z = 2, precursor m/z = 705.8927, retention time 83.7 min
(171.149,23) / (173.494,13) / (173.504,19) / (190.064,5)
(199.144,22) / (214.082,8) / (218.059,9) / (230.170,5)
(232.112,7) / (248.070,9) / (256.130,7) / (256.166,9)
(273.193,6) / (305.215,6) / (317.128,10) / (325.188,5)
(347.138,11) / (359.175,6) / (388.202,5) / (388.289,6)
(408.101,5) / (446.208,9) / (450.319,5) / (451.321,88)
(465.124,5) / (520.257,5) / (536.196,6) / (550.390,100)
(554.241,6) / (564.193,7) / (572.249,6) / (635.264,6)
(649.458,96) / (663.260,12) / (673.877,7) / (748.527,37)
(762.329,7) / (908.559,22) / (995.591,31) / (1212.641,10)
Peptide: VVGC(cam)SC(cam)VVVK(tmtpro)
Estimated confidence: 99%
Alternatives: none close
Modified residues: carbamidomethylation on C4, carbamidomethylation on C6 and a TMTpro tag on K10 | Chemical formula: C54[13C]7H108N14[15N]2O17S2 | From protein: Small ribosomal subunit protein eS12 (Rps12, P63323) | Position in protein: 103-112
Assignments:
  550.39 y2
  649.46 y3
  451.32 y1
  748.53 y4
  995.59 y6
  171.15 a2
  199.14 b2
  908.56 y5
  663.26 b6
  347.14 int. SC(cam)V
  1212.64 y8
  317.13 int. VGC(cam)
  248.07 int. C(cam)S
  446.21 int. SC(cam)VV
  256.17 b3
  218.06 int. GC(cam)
  762.33 b7
  359.18 int. C(cam)VV
  305.22 whole tag
  635.26 a6
  408.10 int. C(cam)SC(cam)
  190.06 int. GC(cam)-CO
  465.12 int. GC(cam)SC(cam)

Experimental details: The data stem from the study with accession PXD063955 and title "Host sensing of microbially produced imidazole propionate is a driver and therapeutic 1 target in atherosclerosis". The sample was taken from Mus musculus. Protease used: trypsin. Tandem mass spectra were obtained on Orbitrap Fusion by means of HCD fragmentation.